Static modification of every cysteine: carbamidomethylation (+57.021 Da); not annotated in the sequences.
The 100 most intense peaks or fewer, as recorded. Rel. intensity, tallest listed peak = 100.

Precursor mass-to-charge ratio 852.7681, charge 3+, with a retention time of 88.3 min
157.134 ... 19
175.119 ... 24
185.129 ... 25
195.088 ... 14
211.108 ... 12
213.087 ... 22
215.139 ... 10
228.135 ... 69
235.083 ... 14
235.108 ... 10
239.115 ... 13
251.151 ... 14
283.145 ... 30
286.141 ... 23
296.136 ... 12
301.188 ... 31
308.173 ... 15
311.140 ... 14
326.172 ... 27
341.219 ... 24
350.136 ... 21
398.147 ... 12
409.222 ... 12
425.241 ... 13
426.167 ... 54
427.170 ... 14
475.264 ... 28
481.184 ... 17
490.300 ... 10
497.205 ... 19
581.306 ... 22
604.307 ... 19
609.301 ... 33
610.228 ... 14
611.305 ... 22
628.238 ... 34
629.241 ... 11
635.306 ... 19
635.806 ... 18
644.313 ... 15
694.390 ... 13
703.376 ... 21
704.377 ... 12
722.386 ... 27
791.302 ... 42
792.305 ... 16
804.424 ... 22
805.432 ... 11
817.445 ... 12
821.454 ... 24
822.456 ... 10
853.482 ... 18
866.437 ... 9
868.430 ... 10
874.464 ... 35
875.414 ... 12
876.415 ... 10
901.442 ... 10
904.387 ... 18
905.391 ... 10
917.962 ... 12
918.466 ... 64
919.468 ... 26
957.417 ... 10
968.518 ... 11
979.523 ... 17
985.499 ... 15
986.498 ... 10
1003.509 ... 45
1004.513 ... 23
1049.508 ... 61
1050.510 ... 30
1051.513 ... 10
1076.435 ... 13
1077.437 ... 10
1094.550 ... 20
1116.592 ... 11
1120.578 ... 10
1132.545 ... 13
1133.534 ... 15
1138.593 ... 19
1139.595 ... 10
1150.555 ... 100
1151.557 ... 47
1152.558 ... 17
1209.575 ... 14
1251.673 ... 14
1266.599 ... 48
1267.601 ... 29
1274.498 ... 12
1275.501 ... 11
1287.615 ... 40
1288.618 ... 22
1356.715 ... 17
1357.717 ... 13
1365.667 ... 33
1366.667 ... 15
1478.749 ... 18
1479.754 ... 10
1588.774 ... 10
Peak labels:
175.119,y1 +R
475.264,y4 +SVN
604.307,y5 +E
703.376,y6 +V
804.424,y7 +T
918.466,y8 +N
1049.508,y9 +M
1150.555,y10 +T
1287.615,y11 +H
644.313,y11++
1588.774,y14 +STL
868.430,y15++ +F
917.962,y16++ +V
185.129,b2 +LA
609.301,b6
722.386,b7 +L
821.454,b8 +V
968.518,b9 +F
901.442,y8-NH3
1132.545,y10-H2O
1133.534,y10-NH3
635.306,y11-H2O++
1138.593,b11-H2O
1251.673,b12-H2O
157.134,a2
581.306,a6
694.390,a7
296.136,int TGH
308.173,int GHL
409.222,int TGHL
635.806,y11-H2O++ M+1
704.377,y6 M+1
805.432,y7 M+1
822.456,b8 M+1
919.468,y8 M+1
1050.510,y9 M+1
1051.513,y9 M+2
1139.595,b11-H2O M+1
1151.557,y10 M+1
1152.558,y10 M+2
1288.618,y11 M+1
Shortlist: {"LAETGHLVFSTLHTMNTVESVNR": "99%"}
Formula: C110H178N32O36S
Monoisotopic mass: 2555.2802 Da
Precursor error: +0.9 ppm
Explained intensity: 45%
Backbone bonds with an ion: 14 of 22
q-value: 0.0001
Source protein: Twitching motility protein (pilT, D5RF97)
Species: Fusobacterium nucleatum
Probable co-eluting peptide: VQIVGDDLFVTNTER, 2+, precursor 853.44. Ions: b2 228.135, b3 341.219, y7 866.437, y8 979.523, y9 1094.550, y10 1209.575, y11 1266.599, y12 1365.667, y13 1478.749

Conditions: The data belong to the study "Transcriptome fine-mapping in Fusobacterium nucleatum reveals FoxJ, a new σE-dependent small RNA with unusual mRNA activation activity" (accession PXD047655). Source organism: Fusobacterium nucleatum subsp. nucleatum ATCC 23726. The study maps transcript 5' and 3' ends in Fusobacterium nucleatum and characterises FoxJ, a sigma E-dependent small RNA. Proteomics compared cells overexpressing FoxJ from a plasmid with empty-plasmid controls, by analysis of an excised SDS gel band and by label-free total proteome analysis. Sample conditions: strain: ATCC 23726; material: cells; genome: NZ_CP028109.1. Protease used: trypsin. The instrument was Orbitrap Fusion, and the fragmentation method was HCD.